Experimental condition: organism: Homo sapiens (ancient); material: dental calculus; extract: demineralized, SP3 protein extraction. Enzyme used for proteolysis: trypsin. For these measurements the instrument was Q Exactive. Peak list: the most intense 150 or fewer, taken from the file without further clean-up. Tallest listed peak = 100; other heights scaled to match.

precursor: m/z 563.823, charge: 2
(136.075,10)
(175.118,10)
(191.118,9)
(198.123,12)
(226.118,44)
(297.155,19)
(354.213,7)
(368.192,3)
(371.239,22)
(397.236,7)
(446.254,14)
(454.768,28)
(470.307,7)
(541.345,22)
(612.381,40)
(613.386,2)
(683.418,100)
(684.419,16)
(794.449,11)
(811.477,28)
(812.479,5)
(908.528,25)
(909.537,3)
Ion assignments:
| m/z | ion |
|---|---|
| 175.12 | y1 +R |
| 371.24 | y3 +PV |
| 470.31 | y4 +V |
| 541.35 | y5 +A |
| 612.38 | y6 +A |
| 683.42 | y7 +A |
| 811.48 | y8 +Q |
| 908.53 | y9 +P |
| 454.77 | y9++ |
| 354.21 | y3-NH3 |
| 794.45 | y8-NH3 |
| 446.25 | y9-NH3++ |
| 191.12 | a2 |
| 198.12 | internal-PQ-CO |
| 226.12 | internal-PQ |
| 297.16 | internal-APQ |
| 368.19 | internal-APQA |
| 613.39 | y6 13C |
| 684.42 | y7 13C |
| 812.48 | y8 13C |
| 909.54 | y9 13C |
Candidates:
1. FAPQAAAVPVR (prob. 99%)
Calculated monoisotopic mass: 1125.6295 Da | Share of listed intensity explained: 96% | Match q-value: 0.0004 | Measured neutral mass: 1125.631 Da